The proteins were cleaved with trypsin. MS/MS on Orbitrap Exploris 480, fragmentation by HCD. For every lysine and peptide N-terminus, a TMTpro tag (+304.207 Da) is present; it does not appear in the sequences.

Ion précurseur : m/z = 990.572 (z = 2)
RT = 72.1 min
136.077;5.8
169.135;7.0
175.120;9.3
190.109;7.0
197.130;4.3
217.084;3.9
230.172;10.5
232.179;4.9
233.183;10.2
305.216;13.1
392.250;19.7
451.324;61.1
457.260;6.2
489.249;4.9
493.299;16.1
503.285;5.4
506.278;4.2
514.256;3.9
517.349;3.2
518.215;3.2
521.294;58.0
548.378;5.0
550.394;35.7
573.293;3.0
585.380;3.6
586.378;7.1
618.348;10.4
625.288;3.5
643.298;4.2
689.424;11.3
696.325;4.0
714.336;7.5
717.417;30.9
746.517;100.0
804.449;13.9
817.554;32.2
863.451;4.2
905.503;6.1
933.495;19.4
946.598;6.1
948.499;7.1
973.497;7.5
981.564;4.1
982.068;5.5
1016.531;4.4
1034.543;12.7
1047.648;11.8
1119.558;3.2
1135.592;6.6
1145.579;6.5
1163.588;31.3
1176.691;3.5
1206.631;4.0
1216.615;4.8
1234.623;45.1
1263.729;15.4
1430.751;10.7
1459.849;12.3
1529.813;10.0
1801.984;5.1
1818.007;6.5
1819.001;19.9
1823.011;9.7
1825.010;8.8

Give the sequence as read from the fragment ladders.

Precursor m/z = 990.572, charge = 2+, neutral mass = 1979.129 Da.

With water plus a proton (19.018) as the starting point, the y ladder from the C-terminus reads:
y1 451.324: +432.306 = K(+304.21)
y2 550.394: +99.070 = V
y4 746.517: +196.123 = tentatively P + V, order unknown
y5 817.554: +71.037 = A
y6 946.598: +129.044 = E
y7 1047.648: +101.050 = T
y8 1176.691: +129.043 = E
y9 1263.729: +87.038 = S
y11 1459.849: +196.120 = tentatively P + V, order unknown
Last y ion to MH+: 520.29 = tentatively C + L/I, or D + T, or E + S, after taking off the terminal +304.21, order unknown

Starting from a proton (1.007), the b series reads from the N-terminus:
b1 392.250: +391.243 = S with the terminal +304.21
b2 521.294: +129.044 = E
b3 618.348: +97.054 = P
b4 717.417: +99.069 = V
b5 804.449: +87.032 = S
b6 933.495: +129.046 = E
b7 1034.543: +101.048 = T
b8 1163.588: +129.045 = E
b9 1234.623: +71.035 = A
b11 1430.751: +196.128 = tentatively P + V, order unknown
b12 1529.813: +99.062 = V
Difference between MH+ less water and the last b ion: 432.31 = K(+304.21)

Result: SEPVSETEA[gap 196.128]VK, incomplete where a mass is shown.

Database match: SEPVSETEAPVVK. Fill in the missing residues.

196.128 = PV (calculated 196.121)
Whole peptide: calculated 1979.107 Da, measured 1979.129.

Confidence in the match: secure
Labelled peaks:
  169.135 int(PV-CO)
  197.130 int(PV)
  217.084 int(SE)
  305.216 whole tag
  392.250 b1
  451.324 y1
  493.299 a2
  503.285 b2-H2O
  514.256 int(PVSET)
  521.294 b2
  550.394 y2
  618.348 b3
  643.298 int(PVSETE)
  689.424 a4
  717.417 b4
  746.517 y4
  804.449 b5
  817.554 y5
  905.503 a6
  933.495 b6
  946.598 y6
  981.564 precursor-H2O 2+
  982.068 precursor-H2O 2+ 13C
  1016.531 b7-H2O
  1034.543 b7
  1047.648 y7
  1135.592 a8
  1145.579 b8-H2O
  1163.588 b8
  1176.691 y8
  1206.631 a9
  1216.615 b9-H2O
  1234.623 b9
  1263.729 y9
  1430.751 b11
  1459.849 y11
  1529.813 b12